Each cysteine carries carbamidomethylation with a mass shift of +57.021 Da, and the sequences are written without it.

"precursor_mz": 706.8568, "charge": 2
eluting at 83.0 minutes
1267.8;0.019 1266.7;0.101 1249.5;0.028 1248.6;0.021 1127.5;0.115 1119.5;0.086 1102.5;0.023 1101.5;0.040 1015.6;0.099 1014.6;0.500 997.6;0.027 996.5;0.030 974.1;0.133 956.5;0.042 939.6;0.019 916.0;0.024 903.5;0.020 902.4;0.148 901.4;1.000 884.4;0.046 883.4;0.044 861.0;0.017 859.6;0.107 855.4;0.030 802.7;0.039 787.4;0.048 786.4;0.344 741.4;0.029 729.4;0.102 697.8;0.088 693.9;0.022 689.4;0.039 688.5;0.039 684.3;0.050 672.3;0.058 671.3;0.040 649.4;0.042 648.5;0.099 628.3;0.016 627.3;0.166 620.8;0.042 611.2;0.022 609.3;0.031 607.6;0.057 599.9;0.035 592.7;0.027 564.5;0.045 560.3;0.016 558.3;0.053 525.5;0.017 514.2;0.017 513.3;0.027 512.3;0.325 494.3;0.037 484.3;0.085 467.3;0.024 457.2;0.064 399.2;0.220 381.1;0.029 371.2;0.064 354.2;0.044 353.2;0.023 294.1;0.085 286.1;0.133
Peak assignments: 901.4 y_8; 1014.6 y_9; 786.4 y_7; 512.3 b_5; 399.2 b_4; 627.3 b_6; 902.4 y_8 iso1; 286.1 b_3; 1127.5 y_10; 729.4 y_6; 1266.7 b_12; 1015.6 y_9 iso1; 697.8 precursor-H2O++; 1119.5 b_11; 484.3 a_5; 294.1 y_2; 371.2 a_4; 457.2 y_3; 672.3 y_5; 558.3 y_4; 684.3 b_7; 787.4 y_7 iso1; 884.4 y_8-NH3; 564.5 y_10++; 883.4 y_8-H2O; 956.5 b_10; 620.8 y_11++; 1101.5 b_11-H2O; 494.3 b_5-H2O; 609.3 b_6-H2O; 855.4 b_9; 996.5 y_9-H2O; 741.4 b_8; 381.1 b_4-H2O; 1249.5 b_12-NH3; 513.3 b_5 iso1; 1248.6 b_12-H2O; 1267.8 b_12 iso1; 628.3 b_6 iso1
Top candidate: GDILIDGGNTYFK
Reliability: very high, 99%
Modified residues: none | Elemental formula: C64H97N15O21 | Precursor mass error: +0.5 ppm | Matched intensity: 82% | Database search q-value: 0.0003 | Protein: 6-phosphogluconate dehydrogenase, decarboxylating (HNR31_000106, A0A7W0BYS0) | Protein's organism: Thermaerobacillus caldiproteolyticus

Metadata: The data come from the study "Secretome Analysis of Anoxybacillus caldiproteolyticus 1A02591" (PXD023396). The sample was prepared from Thermaerobacillus caldiproteolyticus. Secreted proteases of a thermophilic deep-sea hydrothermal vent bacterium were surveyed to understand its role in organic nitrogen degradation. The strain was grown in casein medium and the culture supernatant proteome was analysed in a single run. Recorded for this sample: strain: 1A02591; material: culture supernatant (secretome); medium: casein medium (0.3% casein, 0.2% yeast extract, artificial seawater, pH 7.5); time: 12 h growth at 55°C; extract: TCA/acetone precipitated proteins, trypsin digest; genome: JAEILW000000000. Peptides were generated by digestion with trypsin. Instrument: LTQ Orbitrap Elite, CID. Fragment tolerance: 0.5 m/z.